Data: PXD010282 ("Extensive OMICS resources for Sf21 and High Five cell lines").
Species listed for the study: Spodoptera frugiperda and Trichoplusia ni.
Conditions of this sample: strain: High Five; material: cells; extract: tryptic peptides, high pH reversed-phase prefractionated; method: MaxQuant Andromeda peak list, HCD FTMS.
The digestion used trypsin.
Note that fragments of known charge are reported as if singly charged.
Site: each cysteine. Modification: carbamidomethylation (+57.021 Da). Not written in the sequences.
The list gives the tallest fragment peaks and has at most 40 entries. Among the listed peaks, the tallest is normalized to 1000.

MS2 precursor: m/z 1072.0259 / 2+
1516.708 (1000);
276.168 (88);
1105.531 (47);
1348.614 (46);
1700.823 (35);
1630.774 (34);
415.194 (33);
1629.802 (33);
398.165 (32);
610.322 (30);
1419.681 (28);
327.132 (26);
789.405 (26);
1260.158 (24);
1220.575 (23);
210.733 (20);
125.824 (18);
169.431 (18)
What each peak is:
276.168 y2
1105.531 y9
1220.575 y10
1348.614 y12
1419.681 y13
1516.708 y14
1629.802 y15
1700.823 y16
610.322 b7-NH3
Assignment: VNTGAALPAGADCVVQVEDTR - very likely, 90%
Chemical formula: C88H147N27O33S
Calculated monoisotopic mass: 2142.0375 Da
Mass error: -0.1 ppm
Share of listed intensity explained: 85%
Cleavages seen: 8 of 20
Measured neutral mass: 2142.037 Da